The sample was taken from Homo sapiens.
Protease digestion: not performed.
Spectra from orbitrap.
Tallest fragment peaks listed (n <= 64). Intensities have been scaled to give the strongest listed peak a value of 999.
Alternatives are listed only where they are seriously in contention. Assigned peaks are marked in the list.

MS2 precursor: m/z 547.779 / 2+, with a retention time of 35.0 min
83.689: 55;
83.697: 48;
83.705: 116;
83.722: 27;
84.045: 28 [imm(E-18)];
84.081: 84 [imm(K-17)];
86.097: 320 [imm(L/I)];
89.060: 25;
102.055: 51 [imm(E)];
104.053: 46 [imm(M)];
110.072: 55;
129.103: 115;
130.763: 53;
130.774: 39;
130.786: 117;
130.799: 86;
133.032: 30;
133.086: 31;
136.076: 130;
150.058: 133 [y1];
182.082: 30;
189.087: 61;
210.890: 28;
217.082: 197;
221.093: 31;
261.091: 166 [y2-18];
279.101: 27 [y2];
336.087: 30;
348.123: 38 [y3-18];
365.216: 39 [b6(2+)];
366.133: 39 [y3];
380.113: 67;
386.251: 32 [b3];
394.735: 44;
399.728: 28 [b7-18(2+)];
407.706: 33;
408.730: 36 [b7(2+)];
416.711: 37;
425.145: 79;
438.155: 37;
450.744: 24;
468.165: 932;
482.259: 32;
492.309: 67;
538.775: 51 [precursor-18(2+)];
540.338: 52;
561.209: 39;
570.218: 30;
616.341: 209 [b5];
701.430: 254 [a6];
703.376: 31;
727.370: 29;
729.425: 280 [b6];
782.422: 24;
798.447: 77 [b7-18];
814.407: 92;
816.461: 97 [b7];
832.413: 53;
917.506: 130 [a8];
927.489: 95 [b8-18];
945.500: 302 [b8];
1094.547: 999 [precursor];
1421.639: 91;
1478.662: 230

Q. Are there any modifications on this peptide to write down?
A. No, none to report.

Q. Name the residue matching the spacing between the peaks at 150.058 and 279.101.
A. The separation is 129.043, consistent with glutamate (E) at residue mass 129.043.

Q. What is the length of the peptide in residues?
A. The peptide is 9 residues long.

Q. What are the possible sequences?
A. RTKTEISEM - firm